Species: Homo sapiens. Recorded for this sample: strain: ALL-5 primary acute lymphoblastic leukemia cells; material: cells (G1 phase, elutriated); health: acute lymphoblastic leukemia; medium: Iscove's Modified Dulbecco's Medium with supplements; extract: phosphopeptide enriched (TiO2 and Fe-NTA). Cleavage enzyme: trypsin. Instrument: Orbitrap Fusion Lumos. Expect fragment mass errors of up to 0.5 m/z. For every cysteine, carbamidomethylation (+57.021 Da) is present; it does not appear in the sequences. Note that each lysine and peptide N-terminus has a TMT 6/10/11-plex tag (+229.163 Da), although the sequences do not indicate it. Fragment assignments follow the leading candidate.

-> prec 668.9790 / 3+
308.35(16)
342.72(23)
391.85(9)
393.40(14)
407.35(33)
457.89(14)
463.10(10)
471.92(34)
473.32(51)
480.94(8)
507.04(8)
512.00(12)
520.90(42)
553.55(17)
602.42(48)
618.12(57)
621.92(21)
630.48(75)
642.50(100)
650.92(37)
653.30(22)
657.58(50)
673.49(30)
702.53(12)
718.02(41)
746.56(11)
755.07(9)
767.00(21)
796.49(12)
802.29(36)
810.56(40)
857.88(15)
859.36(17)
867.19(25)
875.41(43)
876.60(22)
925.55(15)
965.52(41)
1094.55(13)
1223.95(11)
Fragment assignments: 308.35 -> b3(2+); 342.72 -> b4-H3PO4(2+); 391.85 -> b4(2+); 407.35 -> b5-H3PO4(2+); 471.92 -> b6-H3PO4(2+); 473.32 -> y4; 520.90 -> b6(2+); 553.55 -> b7-H3PO4(2+); 602.42 -> y5 or b7(2+); 618.12 -> b8-H3PO4(2+); 653.30 -> b9-H3PO4(2+); 673.49 -> y6; 702.53 -> b9(2+); 718.02 -> b10-H3PO4(2+); 746.56 -> b11-H3PO4(2+); 767.00 -> b10(2+); 802.29 -> y7; 810.56 -> b12-H3PO4(2+); 859.36 -> b12(2+); 867.19 -> b13-H3PO4(2+); 965.52 -> y8; 1094.55 -> y9
First choice: TQRS(ph)EEYEAEGQLR - 95%
Molecular formula: C77[13C]4H131N23[15N]O33P
Intensity explained: 57%
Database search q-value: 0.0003
Protein's organism: Homo sapiens
Observed mass: 2003.915 Da